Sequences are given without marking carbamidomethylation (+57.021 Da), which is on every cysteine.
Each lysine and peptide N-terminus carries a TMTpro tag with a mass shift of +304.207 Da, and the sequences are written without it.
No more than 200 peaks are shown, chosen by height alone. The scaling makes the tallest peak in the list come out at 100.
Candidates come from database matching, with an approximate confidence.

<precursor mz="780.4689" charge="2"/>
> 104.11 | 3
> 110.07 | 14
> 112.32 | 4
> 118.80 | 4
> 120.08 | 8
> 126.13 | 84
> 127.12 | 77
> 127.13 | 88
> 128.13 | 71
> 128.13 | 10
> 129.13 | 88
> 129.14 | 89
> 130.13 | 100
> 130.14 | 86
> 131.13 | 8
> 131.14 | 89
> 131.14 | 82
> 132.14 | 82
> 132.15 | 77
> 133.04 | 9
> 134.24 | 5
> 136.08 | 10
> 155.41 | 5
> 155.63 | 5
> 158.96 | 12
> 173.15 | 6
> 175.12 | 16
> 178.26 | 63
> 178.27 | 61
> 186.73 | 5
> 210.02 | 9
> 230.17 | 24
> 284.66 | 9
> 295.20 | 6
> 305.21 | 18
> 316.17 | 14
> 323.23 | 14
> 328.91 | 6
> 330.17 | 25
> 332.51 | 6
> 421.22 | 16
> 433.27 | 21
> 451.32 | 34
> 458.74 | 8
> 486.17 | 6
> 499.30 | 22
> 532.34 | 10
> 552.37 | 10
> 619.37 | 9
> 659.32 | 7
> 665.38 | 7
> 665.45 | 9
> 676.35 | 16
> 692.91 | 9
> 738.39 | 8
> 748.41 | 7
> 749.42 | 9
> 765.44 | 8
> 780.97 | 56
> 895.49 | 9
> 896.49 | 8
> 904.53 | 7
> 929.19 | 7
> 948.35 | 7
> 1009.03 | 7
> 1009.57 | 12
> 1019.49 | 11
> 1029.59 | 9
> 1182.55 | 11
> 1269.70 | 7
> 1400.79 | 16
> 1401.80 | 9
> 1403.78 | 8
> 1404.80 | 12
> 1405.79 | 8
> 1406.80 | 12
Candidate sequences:
  QVSEFLTK [0.99]
Modified residues: only the fixed ones
Precursor error: +1.1 ppm
Matched intensity: 64%
Cleavages seen: 7 of 7
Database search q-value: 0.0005
Source protein: Inositol hexakisphosphate and diphosphoinositol-pentakisphosphate kinase 1 (Ppip5k1, A2ARP1)
Taxon: Mus musculus
Order taken from the database: none
Explained peaks: 120.08 (imm. F), 126.13 (tag reporter), 127.12 (tag reporter), 127.13 (tag reporter), 128.13 (tag reporter), 128.13 (tag reporter), 129.13 (tag reporter), 129.14 (tag reporter), 130.13 (tag reporter), 130.14 (tag reporter), 131.13 (tag reporter), 131.14 (tag reporter), 131.14 (tag reporter), 132.14 (tag reporter), 132.15 (tag reporter), 305.21 (whole tag), 433.27 (b_1), 451.32 (y_1), 532.34 (b_2), 552.37 (y_2), 619.37 (b_3), 665.45 (y_3), 748.41 (b_4), 895.49 (b_5), 896.49 (b_5+i)

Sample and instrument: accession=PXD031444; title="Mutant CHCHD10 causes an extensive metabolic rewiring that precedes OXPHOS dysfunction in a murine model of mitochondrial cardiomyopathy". The analysed material came from Mus musculus. Experimental condition: material: heart. Peptides were produced with trypsin as the protease. Fragmentation: HCD; instrument: Orbitrap Fusion Lumos.